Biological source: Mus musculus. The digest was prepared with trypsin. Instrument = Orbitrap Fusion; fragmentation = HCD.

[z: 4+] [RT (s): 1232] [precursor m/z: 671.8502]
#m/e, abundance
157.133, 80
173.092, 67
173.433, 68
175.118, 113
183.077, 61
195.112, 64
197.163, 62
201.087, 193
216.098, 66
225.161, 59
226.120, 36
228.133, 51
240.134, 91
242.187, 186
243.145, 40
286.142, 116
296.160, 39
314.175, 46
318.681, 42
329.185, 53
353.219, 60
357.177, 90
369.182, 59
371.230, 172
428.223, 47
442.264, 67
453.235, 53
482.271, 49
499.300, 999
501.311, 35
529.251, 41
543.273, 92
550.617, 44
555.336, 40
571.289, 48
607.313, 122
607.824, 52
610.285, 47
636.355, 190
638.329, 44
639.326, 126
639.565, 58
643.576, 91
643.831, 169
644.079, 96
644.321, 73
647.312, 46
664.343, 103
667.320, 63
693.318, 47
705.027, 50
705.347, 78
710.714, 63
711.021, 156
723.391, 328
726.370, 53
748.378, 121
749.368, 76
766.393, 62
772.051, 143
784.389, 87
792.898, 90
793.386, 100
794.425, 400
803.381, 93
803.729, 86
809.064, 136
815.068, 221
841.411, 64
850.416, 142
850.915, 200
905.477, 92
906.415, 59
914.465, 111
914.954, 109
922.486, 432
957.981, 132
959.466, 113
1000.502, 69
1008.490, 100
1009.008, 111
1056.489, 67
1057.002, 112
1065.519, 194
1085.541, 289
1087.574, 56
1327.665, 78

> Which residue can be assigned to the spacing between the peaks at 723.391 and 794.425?
A difference of 71.034 is observed; it matches alanine (A), residue mass 71.037.

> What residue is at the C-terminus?
Residue: arginine (R).

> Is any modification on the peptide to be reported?
None to report.

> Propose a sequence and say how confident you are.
{"LKEAINTSKDQENKYQASHPNLR": "99%"}

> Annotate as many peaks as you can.
175.118 y1; 499.300 y4; 636.355 y5; 318.681 y5 2+; 723.391 y6; 794.425 y7; 922.486 y8; 1085.541 y9; 543.273 y9 2+; 1327.665 y11; 664.343 y11 2+; 792.898 y13 2+; 850.416 y14 2+; 914.465 y15 2+; 957.981 y16 2+; 1008.490 y17 2+; 1065.519 y18 2+; 748.378 y19 3+; 772.051 y20 3+; 815.068 y21 3+; 643.576 y22 4+; 242.187 b2; 371.230 b3; 442.264 b4; 453.235 b12 3+; 482.271 y4-NH3; 784.389 y13-NH3 2+; 841.411 y14-H2O 2+; 1057.002 y18-NH3 2+; 225.161 b2-NH3; 353.219 b3-H2O; 173.092 int. EA-CO; 183.077 int. EA-H2O; 201.087 int. EA; 216.098 int. NT; 228.133 int. IN; 243.145 int. NK; 643.831 y22 4+ isotope; 644.079 y22 4+ 2nd isotope; 850.915 y14 2+ isotope